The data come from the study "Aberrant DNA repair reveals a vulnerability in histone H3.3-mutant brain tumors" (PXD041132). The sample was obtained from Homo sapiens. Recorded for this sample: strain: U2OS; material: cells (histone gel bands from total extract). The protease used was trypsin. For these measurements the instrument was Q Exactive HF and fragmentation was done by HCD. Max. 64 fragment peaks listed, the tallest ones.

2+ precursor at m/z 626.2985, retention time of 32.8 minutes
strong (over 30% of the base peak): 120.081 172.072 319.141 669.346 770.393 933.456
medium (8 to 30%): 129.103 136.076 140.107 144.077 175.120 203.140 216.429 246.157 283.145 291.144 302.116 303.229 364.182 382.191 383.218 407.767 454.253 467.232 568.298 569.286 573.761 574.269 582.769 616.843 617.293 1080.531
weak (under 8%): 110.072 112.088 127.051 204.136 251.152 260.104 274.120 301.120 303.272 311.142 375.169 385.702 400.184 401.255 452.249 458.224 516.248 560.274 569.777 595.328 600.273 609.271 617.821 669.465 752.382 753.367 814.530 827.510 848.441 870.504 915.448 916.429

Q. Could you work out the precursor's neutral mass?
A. Mass (neutral) 1250.582 Da, computed as (m/z − 1.00728) × 2.

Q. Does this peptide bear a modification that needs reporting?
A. No, there is none to report.

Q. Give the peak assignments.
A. 175.120 y1 | 246.157 y2 | 383.218 y3 | 454.253 y4 | 568.298 y5 | 669.346 y6 | 770.393 y7 | 385.702 y7++ | 933.456 y8 | 467.232 y8++ | 1080.531 y9 | 569.286 y10++ | 172.072 b2 | 319.141 b3 | 752.382 y7-H2O | 753.367 y7-NH3 | 915.448 y8-H2O | 916.429 y8-NH3 | 458.224 y8-H2O++ | 560.274 y10-H2O++ | 302.116 b3-NH3 | 144.077 a2 | 291.144 a3 | 617.293 p-H2O++ | 283.145 internal-FY-CO | 311.142 internal-FY | 110.072 imm(H) | 112.088 imm(R-NH3) | 120.081 imm(F) | 136.076 imm(Y)

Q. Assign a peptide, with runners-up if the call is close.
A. NGFYTTNAHAR
Estimated confidence: 0.99

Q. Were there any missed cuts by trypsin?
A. None.

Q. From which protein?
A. N-acetylgalactosamine-6-sulfatase (GALNS, P34059), residues 95 to 105.

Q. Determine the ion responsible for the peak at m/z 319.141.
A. Identity of m/z 319.141: b3 - the first 3 residues (NGF), charge 1+.